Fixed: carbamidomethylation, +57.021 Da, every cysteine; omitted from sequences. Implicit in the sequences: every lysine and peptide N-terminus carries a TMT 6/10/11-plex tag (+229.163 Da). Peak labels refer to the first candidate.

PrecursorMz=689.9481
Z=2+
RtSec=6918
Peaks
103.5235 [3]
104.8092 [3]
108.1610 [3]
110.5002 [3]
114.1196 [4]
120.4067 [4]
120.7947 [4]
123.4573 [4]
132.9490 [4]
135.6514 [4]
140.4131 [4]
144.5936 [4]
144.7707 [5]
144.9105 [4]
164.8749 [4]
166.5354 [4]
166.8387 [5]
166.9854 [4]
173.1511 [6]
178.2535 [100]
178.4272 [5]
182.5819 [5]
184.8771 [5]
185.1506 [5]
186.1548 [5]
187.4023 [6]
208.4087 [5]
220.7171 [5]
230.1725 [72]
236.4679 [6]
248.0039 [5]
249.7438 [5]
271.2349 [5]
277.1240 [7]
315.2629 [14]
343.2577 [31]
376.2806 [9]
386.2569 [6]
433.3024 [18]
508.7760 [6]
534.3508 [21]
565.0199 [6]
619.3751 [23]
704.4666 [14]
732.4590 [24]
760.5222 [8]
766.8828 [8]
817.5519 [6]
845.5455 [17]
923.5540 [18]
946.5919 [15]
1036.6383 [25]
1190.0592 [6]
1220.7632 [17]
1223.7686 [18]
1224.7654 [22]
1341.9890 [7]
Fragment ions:
y1 +K 376.2806
y2 +G 433.3024
y3 +T 534.3508
y5 +LL 760.5222
y6 +M(diox) 923.5540
y7 +I 1036.6383
b1 +L 343.2577
b3 +IM(diox) 619.3751
b4 +L 732.4590
b5 +L 845.5455
b6 +T 946.5919
a1 315.2629
a4 704.4666
a5 817.5519
whole tag 230.1725
Putative IDs:
1. LIM(diox)LLTGK, very likely
Chemical formula: C57[13C]8H117N11[15N]2O16S
Calculated mass: 1377.8671 Da
Mass error: +10.5 ppm
Backbone bonds with an ion: 7 of 7
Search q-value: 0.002
Source protein: Aspartate--tRNA(Asp/Asn) ligase (aspS, B8FQR6)
Protein's organism: Desulfitobacterium hafniense
Measured neutral mass: 1377.882 Da
Order not shown by the fragments: none

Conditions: Species: Desulfitobacterium hafniense DCB-2. Experimental condition: strain: DCB-2; material: cells; extract: OFF-Gel peptide fraction; fraction: 12. Enzyme used for proteolysis: trypsin. Precursors were fragmented using HCD; instrument: Orbitrap Fusion Lumos.